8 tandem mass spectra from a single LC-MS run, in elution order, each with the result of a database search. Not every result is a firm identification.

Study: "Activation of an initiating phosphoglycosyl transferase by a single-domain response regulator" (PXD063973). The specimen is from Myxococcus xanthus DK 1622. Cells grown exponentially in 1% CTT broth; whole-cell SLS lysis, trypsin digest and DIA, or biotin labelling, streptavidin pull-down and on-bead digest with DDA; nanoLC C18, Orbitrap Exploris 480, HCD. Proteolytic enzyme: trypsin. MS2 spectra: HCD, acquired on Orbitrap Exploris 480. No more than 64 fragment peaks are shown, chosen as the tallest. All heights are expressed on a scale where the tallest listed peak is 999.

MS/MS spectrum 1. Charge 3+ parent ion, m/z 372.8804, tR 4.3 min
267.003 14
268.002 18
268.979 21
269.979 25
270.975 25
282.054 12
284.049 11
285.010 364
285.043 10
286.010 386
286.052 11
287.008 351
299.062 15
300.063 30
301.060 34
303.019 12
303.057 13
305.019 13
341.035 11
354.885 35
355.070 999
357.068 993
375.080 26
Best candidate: not identified

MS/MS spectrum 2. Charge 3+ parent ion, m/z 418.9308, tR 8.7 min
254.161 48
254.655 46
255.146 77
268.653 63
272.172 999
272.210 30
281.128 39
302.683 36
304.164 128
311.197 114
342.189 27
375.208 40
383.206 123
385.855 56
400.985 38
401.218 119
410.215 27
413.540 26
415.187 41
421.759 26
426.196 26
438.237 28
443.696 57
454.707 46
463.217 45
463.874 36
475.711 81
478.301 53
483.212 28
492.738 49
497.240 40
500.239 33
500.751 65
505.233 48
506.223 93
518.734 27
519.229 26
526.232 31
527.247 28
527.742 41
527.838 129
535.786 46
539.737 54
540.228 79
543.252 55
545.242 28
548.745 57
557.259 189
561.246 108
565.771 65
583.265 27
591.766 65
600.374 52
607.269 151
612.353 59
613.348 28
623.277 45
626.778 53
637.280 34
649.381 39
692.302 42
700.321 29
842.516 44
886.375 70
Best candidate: TVVLNKPVEKK
ID confidence: toss-up, 60%
Close rivals: other [toss-up, 40%]
Peak annotations:
ion	m/z
y7++	421.759
y8++	478.301
y9++	527.838
y5	600.374
y7	842.516

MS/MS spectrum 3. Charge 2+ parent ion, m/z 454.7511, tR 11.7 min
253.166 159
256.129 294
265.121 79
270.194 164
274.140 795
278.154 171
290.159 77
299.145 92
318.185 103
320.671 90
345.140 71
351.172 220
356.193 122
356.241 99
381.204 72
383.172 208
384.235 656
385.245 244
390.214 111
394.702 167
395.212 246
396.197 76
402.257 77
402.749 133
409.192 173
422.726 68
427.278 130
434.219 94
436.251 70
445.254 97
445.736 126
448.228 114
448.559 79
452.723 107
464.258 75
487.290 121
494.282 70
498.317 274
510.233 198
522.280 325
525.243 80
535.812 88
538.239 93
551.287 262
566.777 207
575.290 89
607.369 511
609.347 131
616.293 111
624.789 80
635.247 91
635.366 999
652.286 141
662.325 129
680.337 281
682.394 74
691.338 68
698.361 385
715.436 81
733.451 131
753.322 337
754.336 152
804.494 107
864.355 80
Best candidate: unassigned

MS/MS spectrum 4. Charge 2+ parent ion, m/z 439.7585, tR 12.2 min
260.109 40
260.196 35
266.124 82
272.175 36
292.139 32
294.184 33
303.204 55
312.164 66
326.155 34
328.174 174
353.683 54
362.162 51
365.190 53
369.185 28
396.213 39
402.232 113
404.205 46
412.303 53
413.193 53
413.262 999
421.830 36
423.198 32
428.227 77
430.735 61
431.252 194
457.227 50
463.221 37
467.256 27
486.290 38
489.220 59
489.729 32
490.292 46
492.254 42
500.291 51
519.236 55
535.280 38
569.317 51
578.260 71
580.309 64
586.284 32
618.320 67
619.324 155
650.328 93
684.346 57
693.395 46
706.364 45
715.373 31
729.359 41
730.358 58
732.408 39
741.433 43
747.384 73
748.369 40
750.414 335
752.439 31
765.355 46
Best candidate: KGLANTFK
ID confidence: very likely, 85%
Close rivals: other [long shot, 15%]
Elemental formula: C40H67N11O11
Mass error: +0.3 ppm
Bond coverage: 5 of 7
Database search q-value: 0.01
Protein match: histidine kinase (MXAN_0712, Q1DEE3)
Peak annotations:
ion	m/z
y2	294.184
precursor-NH3++	431.252
b5-NH3	467.256
y4-NH3	492.254
y5	580.309
y6	693.395
b7-NH3	715.373
b7	732.408
y7	750.414

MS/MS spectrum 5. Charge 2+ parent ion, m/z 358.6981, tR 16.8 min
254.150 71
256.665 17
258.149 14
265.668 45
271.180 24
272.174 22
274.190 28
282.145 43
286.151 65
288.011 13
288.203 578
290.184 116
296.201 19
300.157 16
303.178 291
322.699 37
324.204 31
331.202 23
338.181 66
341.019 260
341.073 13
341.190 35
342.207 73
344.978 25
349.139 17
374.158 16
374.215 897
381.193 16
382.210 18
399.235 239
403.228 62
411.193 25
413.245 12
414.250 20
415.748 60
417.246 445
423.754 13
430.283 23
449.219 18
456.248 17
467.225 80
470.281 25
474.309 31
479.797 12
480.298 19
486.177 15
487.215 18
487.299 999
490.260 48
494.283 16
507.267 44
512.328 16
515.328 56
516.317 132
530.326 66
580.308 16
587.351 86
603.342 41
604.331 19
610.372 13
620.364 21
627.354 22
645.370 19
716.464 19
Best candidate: unknown

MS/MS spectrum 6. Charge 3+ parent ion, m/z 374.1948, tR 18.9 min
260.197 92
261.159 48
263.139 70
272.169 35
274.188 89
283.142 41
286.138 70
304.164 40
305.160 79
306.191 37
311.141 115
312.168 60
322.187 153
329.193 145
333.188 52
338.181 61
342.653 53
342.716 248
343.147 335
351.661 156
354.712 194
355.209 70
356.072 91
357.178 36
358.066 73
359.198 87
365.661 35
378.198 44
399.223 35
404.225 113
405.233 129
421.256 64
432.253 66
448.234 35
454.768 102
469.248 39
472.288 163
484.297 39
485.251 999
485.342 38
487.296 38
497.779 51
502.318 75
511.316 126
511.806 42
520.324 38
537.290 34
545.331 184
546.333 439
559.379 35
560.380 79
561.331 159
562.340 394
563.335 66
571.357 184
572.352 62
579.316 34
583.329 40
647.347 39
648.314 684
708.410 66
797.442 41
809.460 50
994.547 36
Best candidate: unassigned

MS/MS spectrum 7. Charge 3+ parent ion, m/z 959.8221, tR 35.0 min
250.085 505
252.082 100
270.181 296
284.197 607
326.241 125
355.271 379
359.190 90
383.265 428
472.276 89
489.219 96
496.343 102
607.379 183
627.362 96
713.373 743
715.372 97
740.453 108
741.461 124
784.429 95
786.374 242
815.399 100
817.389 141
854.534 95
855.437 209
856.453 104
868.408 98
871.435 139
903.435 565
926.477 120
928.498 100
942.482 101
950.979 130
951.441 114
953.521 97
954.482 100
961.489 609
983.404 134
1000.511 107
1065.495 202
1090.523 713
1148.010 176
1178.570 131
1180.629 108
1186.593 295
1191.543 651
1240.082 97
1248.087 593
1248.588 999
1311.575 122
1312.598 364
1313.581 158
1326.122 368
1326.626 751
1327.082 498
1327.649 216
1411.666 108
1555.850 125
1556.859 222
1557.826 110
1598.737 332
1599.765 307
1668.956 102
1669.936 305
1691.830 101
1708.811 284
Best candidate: unassigned

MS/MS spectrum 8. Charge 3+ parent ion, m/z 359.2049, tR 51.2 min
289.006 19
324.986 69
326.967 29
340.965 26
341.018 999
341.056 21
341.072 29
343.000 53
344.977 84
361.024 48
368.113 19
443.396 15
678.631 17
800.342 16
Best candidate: unknown